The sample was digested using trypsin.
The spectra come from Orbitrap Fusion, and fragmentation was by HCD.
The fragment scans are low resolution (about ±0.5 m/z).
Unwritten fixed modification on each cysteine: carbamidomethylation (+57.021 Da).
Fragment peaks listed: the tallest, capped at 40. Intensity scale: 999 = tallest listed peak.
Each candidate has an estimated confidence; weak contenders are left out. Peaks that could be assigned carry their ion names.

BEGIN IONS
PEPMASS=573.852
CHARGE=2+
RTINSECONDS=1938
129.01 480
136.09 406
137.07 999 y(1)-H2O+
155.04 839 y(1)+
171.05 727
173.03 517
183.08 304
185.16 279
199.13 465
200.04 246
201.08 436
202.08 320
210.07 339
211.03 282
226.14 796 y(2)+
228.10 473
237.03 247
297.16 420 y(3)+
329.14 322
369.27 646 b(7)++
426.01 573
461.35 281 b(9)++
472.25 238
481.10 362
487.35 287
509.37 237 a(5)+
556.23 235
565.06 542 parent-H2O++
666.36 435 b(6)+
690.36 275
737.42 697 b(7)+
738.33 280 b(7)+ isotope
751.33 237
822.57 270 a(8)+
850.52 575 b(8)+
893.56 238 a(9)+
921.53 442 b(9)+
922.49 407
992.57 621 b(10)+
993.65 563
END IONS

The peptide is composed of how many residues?
It has 11 residues.

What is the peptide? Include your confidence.
- R[Label:13C(6)15N(4)]VSIAEALAAK[Label:13C(6)15N(2)] [confident, 98%]

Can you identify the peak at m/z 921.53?
The peak at m/z 921.53 comes from b(9)+, that is, the first 9 residues (RVSIAEALA), charge 1+.

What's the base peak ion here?
m/z 137.07 = y(1)-H2O+; the last residue (K), charge 1+ after loss of water.

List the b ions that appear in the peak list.
b6, b7, b8, b9 and b10.